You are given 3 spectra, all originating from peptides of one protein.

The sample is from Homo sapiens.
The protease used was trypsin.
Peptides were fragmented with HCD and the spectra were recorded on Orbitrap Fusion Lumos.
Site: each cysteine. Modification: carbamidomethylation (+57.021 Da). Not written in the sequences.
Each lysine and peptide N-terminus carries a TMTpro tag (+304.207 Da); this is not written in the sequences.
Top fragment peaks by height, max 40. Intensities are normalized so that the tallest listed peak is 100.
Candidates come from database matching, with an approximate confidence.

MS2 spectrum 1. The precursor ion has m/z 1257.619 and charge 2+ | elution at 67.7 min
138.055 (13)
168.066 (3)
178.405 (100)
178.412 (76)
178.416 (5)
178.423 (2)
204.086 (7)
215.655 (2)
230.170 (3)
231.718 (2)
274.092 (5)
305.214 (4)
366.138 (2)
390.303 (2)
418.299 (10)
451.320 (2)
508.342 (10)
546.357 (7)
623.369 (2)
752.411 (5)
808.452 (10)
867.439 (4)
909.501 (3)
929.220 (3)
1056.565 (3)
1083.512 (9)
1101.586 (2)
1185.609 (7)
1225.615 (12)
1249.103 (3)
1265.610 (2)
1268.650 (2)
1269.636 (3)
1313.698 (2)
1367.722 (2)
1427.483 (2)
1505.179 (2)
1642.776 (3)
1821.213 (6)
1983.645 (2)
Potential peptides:
#1 LQFDTFEM[Oxidation]VSEDEDGK (prob. 0.99)
Matched peaks:
138.055 (13) [?]
168.066 (3) [?]
178.405 (100) [?]
178.412 (76) [?]
178.416 (5) [?]
178.423 (2) [?]
204.086 (7) [?]
215.655 (2) [?]
230.170 (3) [?]
231.718 (2) [?]
274.092 (5) [?]
305.214 (4) [intact tag]
366.138 (2) [?]
390.303 (2) [a1]
418.299 (10) [b1]
451.320 (2) [y1]
508.342 (10) [y2]
546.357 (7) [b2]
623.369 (2) [y3]
752.411 (5) [y4]
808.452 (10) [b4]
867.439 (4) [y5]
909.501 (3) [b5]
929.220 (3) [?]
1056.565 (3) [b6]
1083.512 (9) [y7]
1101.586 (2) [?]
1185.609 (7) [b7]
1225.615 (12) [precursor-CH4SO^2]
1249.103 (3) [precursor-NH3^2]
1265.610 (2) [?]
1268.650 (2) [b8-CH4SO]
1269.636 (3) [?]
1313.698 (2) [?]
1367.722 (2) [b9-CH4SO]
1427.483 (2) [?]
1505.179 (2) [?]
1642.776 (3) [y12-CH4SO]
1821.213 (6) [?]
1983.645 (2) [?]

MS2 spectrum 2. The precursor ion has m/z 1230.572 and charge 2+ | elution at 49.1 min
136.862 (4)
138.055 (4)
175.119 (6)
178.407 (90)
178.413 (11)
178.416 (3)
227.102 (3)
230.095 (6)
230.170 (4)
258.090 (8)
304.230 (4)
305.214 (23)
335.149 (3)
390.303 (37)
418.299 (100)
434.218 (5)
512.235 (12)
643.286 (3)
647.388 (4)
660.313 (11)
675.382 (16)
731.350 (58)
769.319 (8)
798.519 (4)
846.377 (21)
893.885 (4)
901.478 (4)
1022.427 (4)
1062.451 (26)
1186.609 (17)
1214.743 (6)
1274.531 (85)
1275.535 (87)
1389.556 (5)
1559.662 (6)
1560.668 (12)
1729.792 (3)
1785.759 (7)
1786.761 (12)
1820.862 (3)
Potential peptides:
#1 LPCPEGLDPDTDDAPEVCR (prob. 0.99)
Matched peaks:
136.862 (4) [?]
138.055 (4) [?]
175.119 (6) [y1]
178.407 (90) [?]
178.413 (11) [?]
178.416 (3) [?]
227.102 (3) [int PE]
230.095 (6) [int PC-CO]
230.170 (4) [?]
258.090 (8) [int PC]
304.230 (4) [?]
305.214 (23) [intact tag]
335.149 (3) [y2]
390.303 (37) [a1]
418.299 (100) [b1]
434.218 (5) [y3]
512.235 (12) [int PEGLD]
643.286 (3) [y5-NH3]
647.388 (4) [a3]
660.313 (11) [y5]
675.382 (16) [b3]
731.350 (58) [y6]
769.319 (8) [?]
798.519 (4) [?]
846.377 (21) [y7]
893.885 (4) [?]
901.478 (4) [b5]
1022.427 (4) [?]
1062.451 (26) [y9]
1186.609 (17) [b8]
1214.743 (6) [?]
1274.531 (85) [y11]
1275.535 (87) [y11 isotope]
1389.556 (5) [y12]
1559.662 (6) [y14]
1560.668 (12) [?]
1729.792 (3) [b13]
1785.759 (7) [y16]
1786.761 (12) [y16 isotope]
1820.862 (3) [?]

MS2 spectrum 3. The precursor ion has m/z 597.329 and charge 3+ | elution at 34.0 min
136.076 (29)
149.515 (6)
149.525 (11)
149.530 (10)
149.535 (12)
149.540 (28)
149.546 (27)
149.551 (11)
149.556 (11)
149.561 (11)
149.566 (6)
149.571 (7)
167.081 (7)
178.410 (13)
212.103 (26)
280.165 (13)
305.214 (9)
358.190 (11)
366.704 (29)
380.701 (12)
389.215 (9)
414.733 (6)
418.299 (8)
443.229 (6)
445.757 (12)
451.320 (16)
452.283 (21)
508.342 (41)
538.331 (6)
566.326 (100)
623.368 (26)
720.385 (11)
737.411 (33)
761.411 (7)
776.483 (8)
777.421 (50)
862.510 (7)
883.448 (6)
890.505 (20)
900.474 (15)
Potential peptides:
#1 FNPNLYNDGK (prob. 0.99)
Matched peaks:
136.076 (29) [Imm-Y]
149.515 (6) [?]
149.525 (11) [?]
149.530 (10) [?]
149.535 (12) [?]
149.540 (28) [?]
149.546 (27) [?]
149.551 (11) [?]
149.556 (11) [?]
149.561 (11) [?]
149.566 (6) [?]
149.571 (7) [?]
167.081 (7) [?]
178.410 (13) [?]
212.103 (26) [int NP]
280.165 (13) [?]
305.214 (9) [intact tag]
358.190 (11) [?]
366.704 (29) [?]
380.701 (12) [?]
389.215 (9) [?]
414.733 (6) [?]
418.299 (8) [?]
443.229 (6) [?]
445.757 (12) [?]
451.320 (16) [y1]
452.283 (21) [b1]
508.342 (41) [y2]
538.331 (6) [a2]
566.326 (100) [b2]
623.368 (26) [y3]
720.385 (11) [y4-NH3]
737.411 (33) [y4]
761.411 (7) [?]
776.483 (8) [?]
777.421 (50) [b4]
862.510 (7) [a5]
883.448 (6) [y5-NH3]
890.505 (20) [b5]
900.474 (15) [y5]

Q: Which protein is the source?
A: Dual E2 ubiquitin-conjugating enzyme/E3 ubiquitin-protein ligase BIRC6 (BIRC6, Q9NR09).